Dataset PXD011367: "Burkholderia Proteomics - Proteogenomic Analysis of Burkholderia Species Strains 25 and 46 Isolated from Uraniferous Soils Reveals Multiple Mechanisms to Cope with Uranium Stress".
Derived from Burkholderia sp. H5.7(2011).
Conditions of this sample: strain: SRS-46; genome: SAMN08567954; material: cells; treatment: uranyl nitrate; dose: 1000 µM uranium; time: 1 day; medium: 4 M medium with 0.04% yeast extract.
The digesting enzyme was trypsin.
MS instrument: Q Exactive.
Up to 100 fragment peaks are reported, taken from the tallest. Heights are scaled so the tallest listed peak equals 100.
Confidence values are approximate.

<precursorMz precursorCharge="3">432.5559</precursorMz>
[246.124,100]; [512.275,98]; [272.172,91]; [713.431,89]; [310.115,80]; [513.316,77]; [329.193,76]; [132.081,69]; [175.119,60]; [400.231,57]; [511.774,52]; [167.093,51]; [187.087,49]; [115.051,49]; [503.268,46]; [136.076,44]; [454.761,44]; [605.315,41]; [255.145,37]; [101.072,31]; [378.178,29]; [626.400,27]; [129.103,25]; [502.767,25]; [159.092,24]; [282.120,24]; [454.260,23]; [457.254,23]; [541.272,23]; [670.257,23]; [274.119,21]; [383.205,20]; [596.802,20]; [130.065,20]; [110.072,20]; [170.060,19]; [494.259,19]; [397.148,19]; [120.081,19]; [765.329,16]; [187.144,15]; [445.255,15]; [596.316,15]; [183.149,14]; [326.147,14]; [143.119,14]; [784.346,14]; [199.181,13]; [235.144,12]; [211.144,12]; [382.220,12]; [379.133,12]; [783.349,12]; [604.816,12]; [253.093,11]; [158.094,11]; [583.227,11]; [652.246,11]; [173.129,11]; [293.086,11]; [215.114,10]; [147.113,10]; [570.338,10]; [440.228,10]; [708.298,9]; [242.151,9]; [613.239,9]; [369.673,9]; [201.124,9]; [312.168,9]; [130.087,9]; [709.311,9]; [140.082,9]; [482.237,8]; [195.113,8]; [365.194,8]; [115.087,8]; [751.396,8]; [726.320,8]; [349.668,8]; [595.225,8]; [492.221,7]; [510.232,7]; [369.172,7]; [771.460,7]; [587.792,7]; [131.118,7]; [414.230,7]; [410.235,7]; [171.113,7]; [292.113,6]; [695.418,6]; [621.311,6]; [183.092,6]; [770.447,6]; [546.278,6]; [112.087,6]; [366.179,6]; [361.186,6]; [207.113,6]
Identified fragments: 101.072 = imm(Q), 110.072 = imm(H), 112.087 = imm(R-NH3), 158.094 = y1-NH3+, 159.092 = imm(W), 175.119 = y1+, 246.124 = a2+, 255.145 = y2-NH3+, 272.172 = y2+, 274.119 = b2+, 382.220 = y3-H2O+, 383.205 = y3-NH3+, 397.148 = int DH(cam)S, 400.231 = y3+, 445.255 = y7-H2O++, 454.260 = y7++, 502.767 = y8-H2O++, 510.232 = int DH(cam)SI, 511.774 = y8++, 513.316 = y4+, 583.227 = b4+, 604.816 = y9++, 626.400 = y5+, 652.246 = b5-H2O+, 670.257 = b5+, 695.418 = y6-H2O+, 713.431 = y6+, 765.329 = b6-H2O+, 783.349 = b6+
Top hit: SWDH(cam)SIIQPR
Match confidence: moderate, 70%
Other possibilities: SWDH(cam)SILQPR (very weak, 20%)
The sequence fits with Ile and with Leu.
Precursor neutral mass: 1294.646 Da